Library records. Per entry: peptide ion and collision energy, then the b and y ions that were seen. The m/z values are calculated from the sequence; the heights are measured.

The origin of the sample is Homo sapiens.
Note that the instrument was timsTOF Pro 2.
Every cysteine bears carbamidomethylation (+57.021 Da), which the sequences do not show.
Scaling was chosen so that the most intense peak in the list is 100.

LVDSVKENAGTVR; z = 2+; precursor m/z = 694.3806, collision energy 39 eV
746.379,100 = y7
874.474,98 = y8
274.187,97 = y2
1175.601,93 = y11
973.543,82 = y9
771.425,68 = b7
617.337,61 = y6
415.219,56 = b4
514.287,54 = b5
642.382,50 = b6
328.187,45 = b3
1060.575,41 = y10
503.294,34 = y5

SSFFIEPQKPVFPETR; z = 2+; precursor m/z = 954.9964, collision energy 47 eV
711.335,100 = b6
322.140,69 = b3
845.452,61 = y7
582.292,58 = b5
1440.785,58 = y12
1260.662,56 = b11
1327.700,55 = y11
649.330,51 = y5
1587.853,49 = y13
1064.541,48 = b9
1633.826,47 = b14
748.399,46 = y6
1198.658,46 = y10
502.262,39 = y4
973.547,30 = y8
469.208,18 = b4
1407.731,8 = b12

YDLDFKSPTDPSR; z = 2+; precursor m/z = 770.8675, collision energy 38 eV
359.204,100 = y3
507.209,92 = b4
575.278,74 = y5
759.363,74 = y7
1034.526,63 = y9
869.404,58 = b7
887.458,52 = y8
1182.531,52 = b10
672.331,50 = y6
1262.638,49 = y11
782.372,38 = b6

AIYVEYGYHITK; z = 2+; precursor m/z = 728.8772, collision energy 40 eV
1010.494,100 = y8
881.452,83 = y7
1209.594,80 = b10
718.388,72 = y6
348.192,62 = b3
959.451,55 = b8
447.260,49 = b4
248.160,47 = y2
1272.626,47 = y10
498.303,46 = y4
1096.510,38 = b9
661.367,37 = y5
1109.563,35 = y9
739.366,35 = b6
361.245,34 = y3

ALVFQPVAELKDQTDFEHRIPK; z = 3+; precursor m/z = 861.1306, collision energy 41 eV
1142.595,100 = y9
559.324,83 = b5
284.197,61 = b3
431.265,59 = b4
1012.034,52 = y17++
1076.063,50 = y18++
244.166,44 = y2
1199.132,44 = y20++
1149.598,40 = y19++
913.973,40 = y15++
926.521,37 = y7
1270.654,22 = y10

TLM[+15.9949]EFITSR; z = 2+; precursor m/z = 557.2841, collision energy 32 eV
623.351,100 = y5
363.199,97 = y3
476.283,96 = y4
899.429,82 = y7
362.174,81 = b3
752.394,75 = y6
638.285,57 = b5
491.217,45 = b4

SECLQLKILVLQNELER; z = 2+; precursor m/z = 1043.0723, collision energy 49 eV
304.162,100 = y2
417.246,58 = y3
972.518,52 = b8
1000.542,48 = y8
1113.626,46 = y9
1085.602,40 = b9
1354.805,38 = y11
660.331,30 = y5
1184.671,26 = b10
1425.813,6 = b12

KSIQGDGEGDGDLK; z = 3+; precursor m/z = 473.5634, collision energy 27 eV
604.294,100 = y6
260.197,44 = y2
457.277,41 = b4
432.245,36 = y4
1159.486,32 = b12
686.347,29 = b7
514.298,27 = b5
629.325,25 = b6
375.224,24 = y3
329.218,24 = b3
547.272,24 = y5
905.385,17 = y9
733.336,16 = y7
962.406,11 = y10
790.358,8 = y8
872.411,7 = b9

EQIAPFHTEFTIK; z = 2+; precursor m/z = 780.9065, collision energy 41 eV
258.108,100 = b2
1414.700,49 = b12
1119.583,46 = y9
738.403,36 = y6
1053.500,29 = b9
371.193,27 = b3
1190.620,14 = y10

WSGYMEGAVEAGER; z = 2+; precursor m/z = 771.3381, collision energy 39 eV
331.140,100 = b3
1048.473,98 = y10
660.331,86 = y6
274.119,75 = b2
788.390,71 = y8
361.183,69 = y3
304.162,66 = y2
1268.558,66 = y12
494.203,63 = b4
981.413,62 = b9
1110.456,55 = b10
432.220,53 = y4
561.263,53 = y5
882.345,53 = b8
1355.590,45 = y13
625.244,43 = b5
917.432,43 = y9
731.368,43 = y7
811.308,42 = b7
754.286,41 = b6
1238.515,37 = b12
1211.536,35 = y11

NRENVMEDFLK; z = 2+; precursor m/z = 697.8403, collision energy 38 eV
260.197,100 = y2
613.305,91 = b5
782.375,80 = y6
988.415,75 = b8
881.444,63 = y7
522.292,61 = y4
744.346,59 = b6
1135.484,55 = b9
1248.568,35 = b10
514.237,30 = b4

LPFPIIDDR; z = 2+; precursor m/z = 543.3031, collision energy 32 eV
728.394,100 = y6
455.265,79 = b4
358.213,47 = b3
631.341,39 = y5
875.462,38 = y7
518.257,33 = y4
290.146,30 = y2
405.173,27 = y3
972.515,23 = y8